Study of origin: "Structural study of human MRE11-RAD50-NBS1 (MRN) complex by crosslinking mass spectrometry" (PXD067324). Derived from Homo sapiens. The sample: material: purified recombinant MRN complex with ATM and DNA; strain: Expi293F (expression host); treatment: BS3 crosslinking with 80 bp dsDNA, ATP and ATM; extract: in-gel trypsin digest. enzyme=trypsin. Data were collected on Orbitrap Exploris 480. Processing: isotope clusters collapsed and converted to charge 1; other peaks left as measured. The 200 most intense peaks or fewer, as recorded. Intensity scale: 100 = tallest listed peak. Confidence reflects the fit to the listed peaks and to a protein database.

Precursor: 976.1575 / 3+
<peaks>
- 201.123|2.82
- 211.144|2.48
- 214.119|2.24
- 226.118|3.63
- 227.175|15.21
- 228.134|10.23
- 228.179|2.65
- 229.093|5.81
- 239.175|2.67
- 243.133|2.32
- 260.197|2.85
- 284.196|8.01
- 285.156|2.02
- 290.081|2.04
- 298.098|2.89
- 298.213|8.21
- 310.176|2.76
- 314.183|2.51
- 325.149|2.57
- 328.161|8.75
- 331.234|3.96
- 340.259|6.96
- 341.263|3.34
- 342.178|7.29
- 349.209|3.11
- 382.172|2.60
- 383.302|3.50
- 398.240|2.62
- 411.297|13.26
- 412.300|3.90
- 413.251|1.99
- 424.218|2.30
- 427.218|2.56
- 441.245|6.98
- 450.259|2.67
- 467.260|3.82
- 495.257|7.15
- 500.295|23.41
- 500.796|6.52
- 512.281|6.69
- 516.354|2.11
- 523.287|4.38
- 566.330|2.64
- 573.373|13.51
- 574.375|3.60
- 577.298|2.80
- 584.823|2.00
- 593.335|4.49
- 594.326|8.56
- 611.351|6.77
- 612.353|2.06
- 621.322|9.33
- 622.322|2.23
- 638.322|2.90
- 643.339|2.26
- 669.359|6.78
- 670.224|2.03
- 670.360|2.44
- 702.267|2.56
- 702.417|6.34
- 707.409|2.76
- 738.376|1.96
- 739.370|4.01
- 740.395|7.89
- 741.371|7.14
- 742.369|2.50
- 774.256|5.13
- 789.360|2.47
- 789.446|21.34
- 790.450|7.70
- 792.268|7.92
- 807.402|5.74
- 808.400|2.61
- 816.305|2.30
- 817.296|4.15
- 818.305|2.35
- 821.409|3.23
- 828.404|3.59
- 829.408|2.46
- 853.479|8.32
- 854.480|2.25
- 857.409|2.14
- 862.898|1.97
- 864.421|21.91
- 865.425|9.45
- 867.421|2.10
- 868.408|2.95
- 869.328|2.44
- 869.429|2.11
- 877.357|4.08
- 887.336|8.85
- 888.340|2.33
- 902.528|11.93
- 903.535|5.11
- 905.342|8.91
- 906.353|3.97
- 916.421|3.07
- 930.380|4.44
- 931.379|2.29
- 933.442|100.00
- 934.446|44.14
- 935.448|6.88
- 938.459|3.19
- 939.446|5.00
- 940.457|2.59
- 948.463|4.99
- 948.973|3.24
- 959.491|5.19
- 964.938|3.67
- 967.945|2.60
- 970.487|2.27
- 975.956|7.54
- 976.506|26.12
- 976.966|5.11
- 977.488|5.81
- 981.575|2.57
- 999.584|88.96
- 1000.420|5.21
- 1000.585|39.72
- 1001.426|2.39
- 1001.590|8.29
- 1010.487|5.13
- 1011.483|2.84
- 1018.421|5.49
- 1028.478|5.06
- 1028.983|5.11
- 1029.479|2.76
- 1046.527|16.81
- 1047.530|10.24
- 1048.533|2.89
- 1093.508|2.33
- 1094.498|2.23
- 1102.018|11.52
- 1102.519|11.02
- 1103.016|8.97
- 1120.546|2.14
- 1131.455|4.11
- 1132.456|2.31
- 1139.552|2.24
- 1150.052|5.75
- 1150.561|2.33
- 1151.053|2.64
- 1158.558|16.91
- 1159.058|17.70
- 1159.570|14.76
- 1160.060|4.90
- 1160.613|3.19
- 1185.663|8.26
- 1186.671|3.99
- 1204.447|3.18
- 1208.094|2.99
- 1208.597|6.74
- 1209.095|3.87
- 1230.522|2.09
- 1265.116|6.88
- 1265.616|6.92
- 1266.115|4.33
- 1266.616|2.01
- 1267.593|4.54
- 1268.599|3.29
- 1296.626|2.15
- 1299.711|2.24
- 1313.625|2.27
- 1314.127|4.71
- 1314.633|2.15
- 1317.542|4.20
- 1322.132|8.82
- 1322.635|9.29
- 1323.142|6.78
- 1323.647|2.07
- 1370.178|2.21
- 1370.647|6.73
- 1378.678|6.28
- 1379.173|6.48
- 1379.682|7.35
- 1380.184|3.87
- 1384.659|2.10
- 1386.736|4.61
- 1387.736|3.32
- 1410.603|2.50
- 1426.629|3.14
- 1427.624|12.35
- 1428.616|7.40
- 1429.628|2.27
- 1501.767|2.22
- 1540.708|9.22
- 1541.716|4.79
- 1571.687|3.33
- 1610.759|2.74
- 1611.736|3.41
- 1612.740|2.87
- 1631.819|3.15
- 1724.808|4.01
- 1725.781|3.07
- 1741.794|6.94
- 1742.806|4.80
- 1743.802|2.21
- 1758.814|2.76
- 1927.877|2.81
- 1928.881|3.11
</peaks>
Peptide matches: {"AVLNNVIFC[Carbamidomethyl]HQEDSNWPLSEGK[Carbamidomethyl]ALK": "75%"}
Measured neutral mass: 2925.451 Da
Peak labels: y9 = 999.58 | y9 isotope = 1000.59 | y9^2+ = 500.30 | y7 = 789.45 | y19^2+ isotope = 1159.06 | y19^2+ = 1158.56 | y5 = 573.37 | y8 = 902.53 | y18^2+ = 1102.02 | y18^2+ isotope = 1102.52 | int. LN = 228.13 | y22^2+ isotope = 1322.64 | b13 = 1540.71 | y18^2+ 2nd isotope = 1103.02 | y22^2+ = 1322.13 | int. NNV = 328.16 | b6-17 = 594.33 | y9 2nd isotope = 1001.59 | y10 = 1185.66 | b3 = 284.20 | y7 isotope = 790.45 | y23^2+ 2nd isotope = 1379.68 | int. LNN = 342.18 | b5-17 = 495.26 | int. VLNN = 441.25 | b15 = 1741.79 | y21^2+ isotope = 1265.62 | y21^2+ = 1265.12 | int. PLSEGK[Carbamidomethyl] = 669.36 | y22^2+ 2nd isotope = 1323.14 | b6 = 611.35 | y20^2+ isotope = 1208.60 | b5 = 512.28 | y9^2+ isotope = 500.80 | y23^2+ isotope = 1379.17 | y6 = 702.42 | y23^2+ = 1378.68 | int. NN = 229.09 | y19-17^2+ = 1150.05 | y14-17^2+ = 807.40 | y8 isotope = 903.54 | y17^2+ isotope = 1028.98 | y17^2+ = 1028.48 | y16^2+ = 948.46 | b15 isotope = 1742.81 | b13 isotope = 1541.72 | y22-17^2+ isotope = 1314.13 | y12 = 1386.74 | y10^2+ = 593.34 | y21^2+ 2nd isotope = 1266.12 | y10 isotope = 1186.67 | y3 = 331.23 | y23^2+ 3rd isotope = 1380.18 | y20^2+ 2nd isotope = 1209.10 | y5 isotope = 574.38 | y12 isotope = 1387.74 | y16^2+ isotope = 948.97 | b16 isotope = 1928.88 | y20^2+ = 1208.09 | int. C[Carbamidomethyl]H = 298.10 | y2 = 260.20 | int. LS = 201.12 | b16 = 1927.88 | b7-17 = 707.41 | y17^2+ 2nd isotope = 1029.48 | y19-17^2+ 2nd isotope = 1151.05 | b4 = 398.24 | y9-18 = 981.58 | int. PLSE = 427.22 | int. GK[Carbamidomethyl]A = 314.18 | int. PL = 211.14 | int. PLSEGK[Carbamidomethyl] isotope = 670.36 | y18-17^2+ = 1093.51 | y19-17^2+ isotope = 1150.56 | y22-17^2+ = 1313.63 | prec-17^3+ = 970.49 | y11 = 1299.71 | int. NV = 214.12 | y13 = 1501.77 | y23-17^2+ = 1370.18 | b15 2nd isotope = 1743.80 | y22-17^2+ 2nd isotope = 1314.63 | y4 = 516.35 | y22^2+ 3rd isotope = 1323.65 | b6 isotope = 612.35 | y21^2+ 3rd isotope = 1266.62 | y10-17^2+ = 584.82 | b15-17^2+ = 862.90